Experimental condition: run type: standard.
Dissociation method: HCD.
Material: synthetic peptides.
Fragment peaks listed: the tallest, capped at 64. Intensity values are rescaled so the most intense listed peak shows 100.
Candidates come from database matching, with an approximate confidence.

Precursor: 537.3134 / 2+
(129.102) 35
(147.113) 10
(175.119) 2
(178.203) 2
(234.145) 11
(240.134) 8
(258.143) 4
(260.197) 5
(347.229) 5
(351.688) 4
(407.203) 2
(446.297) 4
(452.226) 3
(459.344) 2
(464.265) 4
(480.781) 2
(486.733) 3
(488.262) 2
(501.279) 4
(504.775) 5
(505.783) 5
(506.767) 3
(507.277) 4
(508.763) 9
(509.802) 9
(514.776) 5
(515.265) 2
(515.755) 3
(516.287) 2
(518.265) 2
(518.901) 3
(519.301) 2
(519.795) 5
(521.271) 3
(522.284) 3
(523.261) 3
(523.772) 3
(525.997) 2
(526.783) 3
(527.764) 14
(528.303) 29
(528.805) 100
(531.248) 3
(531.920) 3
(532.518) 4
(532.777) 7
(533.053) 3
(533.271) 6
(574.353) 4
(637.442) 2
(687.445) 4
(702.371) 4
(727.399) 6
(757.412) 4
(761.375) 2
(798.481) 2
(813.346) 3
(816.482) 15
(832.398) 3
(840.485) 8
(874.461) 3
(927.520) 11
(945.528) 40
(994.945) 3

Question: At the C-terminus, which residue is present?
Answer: That is lysine (K).

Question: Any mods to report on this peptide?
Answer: No, nothing to report.

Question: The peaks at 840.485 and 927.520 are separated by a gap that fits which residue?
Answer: Taking the difference yields 87.035, in agreement with serine (S), residue mass 87.032.

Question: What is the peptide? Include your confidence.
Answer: KEELQVLSK
P(correct): 99%

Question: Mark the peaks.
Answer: y1-H2O at 129.102, y1 at 147.113, y2 at 234.145, b2-H2O at 240.134, b2 at 258.143, y3 at 347.229, y4 at 446.297, b8²⁺ at 464.265, prec-H2O²⁺ at 528.303, prec-NH3²⁺ at 528.805, y5 at 574.353, y6 at 687.445, b6 at 727.399, y7-H2O at 798.481, y7 at 816.482, b7 at 840.485, b8 at 927.520, y8 at 945.528

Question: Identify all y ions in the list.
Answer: y1, y2, y3, y4, y5, y6, y7 and y8.

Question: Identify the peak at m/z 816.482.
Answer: It is y7 at m/z 816.482: the last 7 residues (ELQVLSK), charge 1+.

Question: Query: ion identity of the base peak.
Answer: The ion at m/z 528.805 is prec-NH3²⁺, corresponding to the whole peptide after loss of ammonia.

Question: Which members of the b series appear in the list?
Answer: b2, b6, b7 and b8.